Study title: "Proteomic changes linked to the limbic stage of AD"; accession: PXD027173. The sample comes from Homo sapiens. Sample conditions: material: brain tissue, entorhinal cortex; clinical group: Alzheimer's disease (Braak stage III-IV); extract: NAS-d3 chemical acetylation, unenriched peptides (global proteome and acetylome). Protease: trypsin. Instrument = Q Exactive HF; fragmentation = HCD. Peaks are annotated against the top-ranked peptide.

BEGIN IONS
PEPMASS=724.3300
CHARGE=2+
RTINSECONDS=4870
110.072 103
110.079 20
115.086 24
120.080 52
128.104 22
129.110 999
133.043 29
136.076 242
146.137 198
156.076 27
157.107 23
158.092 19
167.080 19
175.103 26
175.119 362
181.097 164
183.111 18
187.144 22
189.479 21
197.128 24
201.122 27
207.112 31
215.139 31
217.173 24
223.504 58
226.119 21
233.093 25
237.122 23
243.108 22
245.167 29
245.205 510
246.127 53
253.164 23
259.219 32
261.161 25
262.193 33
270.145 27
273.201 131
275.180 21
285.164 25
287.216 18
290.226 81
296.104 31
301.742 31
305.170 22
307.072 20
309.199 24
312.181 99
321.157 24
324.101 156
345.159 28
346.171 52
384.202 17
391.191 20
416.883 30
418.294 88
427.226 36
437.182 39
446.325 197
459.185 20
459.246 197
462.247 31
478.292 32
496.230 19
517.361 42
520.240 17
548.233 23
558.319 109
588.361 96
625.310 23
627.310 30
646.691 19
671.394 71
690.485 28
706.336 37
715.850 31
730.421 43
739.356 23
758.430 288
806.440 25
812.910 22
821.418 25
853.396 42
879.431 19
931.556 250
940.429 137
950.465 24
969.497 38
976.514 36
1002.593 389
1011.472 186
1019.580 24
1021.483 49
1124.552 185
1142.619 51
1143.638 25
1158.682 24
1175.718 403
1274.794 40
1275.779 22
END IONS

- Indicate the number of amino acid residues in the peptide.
  Its length is 12 residues.

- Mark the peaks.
  175.119 (y1 +R); 462.247 (y4 +GMV); 625.310 (y5 +Y); 739.356 (y6 +N); 853.396 (y7 +N); 940.429 (y8 +S); 1011.472 (y9 +A); 1124.552 (y10 +L); 324.101 (b2 +YC(cam)); 437.182 (b3 +L); 157.107 (y1-H2O); 158.092 (y1-NH3); 296.104 (a2); 133.043 (C(cam) immonium); 136.076 (Y immonium)

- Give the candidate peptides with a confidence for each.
  YC(cam)LASNNYGMVR 0.99

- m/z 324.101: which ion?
  Identity of m/z 324.101: b2 - the first 2 residues (YC), charge 1+.

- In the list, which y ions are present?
  y1, y4, y5, y6, y7, y8, y9 and y10.